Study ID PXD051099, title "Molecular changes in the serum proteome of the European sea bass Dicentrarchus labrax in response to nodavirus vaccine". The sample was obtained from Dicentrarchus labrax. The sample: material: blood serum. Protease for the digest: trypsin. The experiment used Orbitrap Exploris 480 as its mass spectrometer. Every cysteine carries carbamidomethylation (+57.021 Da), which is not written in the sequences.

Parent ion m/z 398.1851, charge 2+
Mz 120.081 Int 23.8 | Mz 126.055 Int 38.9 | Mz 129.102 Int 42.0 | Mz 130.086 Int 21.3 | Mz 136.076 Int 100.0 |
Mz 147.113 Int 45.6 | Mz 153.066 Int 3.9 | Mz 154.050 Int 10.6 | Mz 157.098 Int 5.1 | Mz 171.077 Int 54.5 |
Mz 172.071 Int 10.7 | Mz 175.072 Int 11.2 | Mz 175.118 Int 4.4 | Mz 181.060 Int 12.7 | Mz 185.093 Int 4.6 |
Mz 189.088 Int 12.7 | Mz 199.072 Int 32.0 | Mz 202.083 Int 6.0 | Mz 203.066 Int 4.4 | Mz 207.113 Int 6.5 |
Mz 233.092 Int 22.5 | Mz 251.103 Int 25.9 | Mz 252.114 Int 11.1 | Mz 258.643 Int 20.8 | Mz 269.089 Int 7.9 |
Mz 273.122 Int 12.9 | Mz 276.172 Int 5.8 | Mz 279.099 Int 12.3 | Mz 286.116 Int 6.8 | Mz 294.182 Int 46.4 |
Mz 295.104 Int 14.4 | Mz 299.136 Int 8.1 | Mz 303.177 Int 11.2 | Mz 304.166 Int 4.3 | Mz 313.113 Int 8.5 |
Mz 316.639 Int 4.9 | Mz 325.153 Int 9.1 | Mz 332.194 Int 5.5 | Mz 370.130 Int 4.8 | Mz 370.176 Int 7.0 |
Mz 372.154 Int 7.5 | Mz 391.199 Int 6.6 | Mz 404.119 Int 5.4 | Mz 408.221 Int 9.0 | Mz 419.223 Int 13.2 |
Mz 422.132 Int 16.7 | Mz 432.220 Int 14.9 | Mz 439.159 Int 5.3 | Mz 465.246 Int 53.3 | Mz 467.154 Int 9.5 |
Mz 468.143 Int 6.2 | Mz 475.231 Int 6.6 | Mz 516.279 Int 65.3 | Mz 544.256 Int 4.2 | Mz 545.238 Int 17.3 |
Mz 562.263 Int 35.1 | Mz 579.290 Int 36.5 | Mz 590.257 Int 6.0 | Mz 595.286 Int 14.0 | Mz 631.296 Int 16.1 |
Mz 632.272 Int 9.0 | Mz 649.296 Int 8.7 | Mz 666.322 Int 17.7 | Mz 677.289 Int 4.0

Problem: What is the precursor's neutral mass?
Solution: Computed: 794.356 Da. Method: (m/z − 1.00728) × 2.

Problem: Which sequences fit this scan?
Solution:
1. ESNGNFK (99%)

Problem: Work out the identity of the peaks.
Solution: 147.113 = y1; 294.182 = y2; 408.221 = y3; 465.246 = y4; 579.290 = y5; 666.322 = y6; 129.102 = y1-18; 130.086 = y1-17; 276.172 = y2-18; 391.199 = y3-17; 562.263 = y5-17; 649.296 = y6-17; 325.153 = y6-17^2; 199.072 = b2-18; 313.113 = b3-18; 189.088 = a2; 286.116 = internal NGN; 120.081 = imm. F

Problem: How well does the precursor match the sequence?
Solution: The error is -0.3 ppm relative to the theoretical m/z of 398.1852.

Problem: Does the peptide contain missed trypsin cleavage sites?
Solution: None.

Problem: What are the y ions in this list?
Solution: y1, y2, y3, y4, y5 and y6.

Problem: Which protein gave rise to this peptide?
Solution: Fibronectin type-III domain-containing protein (LOC127352297, A0A8C4IPK1), residues 131 to 137.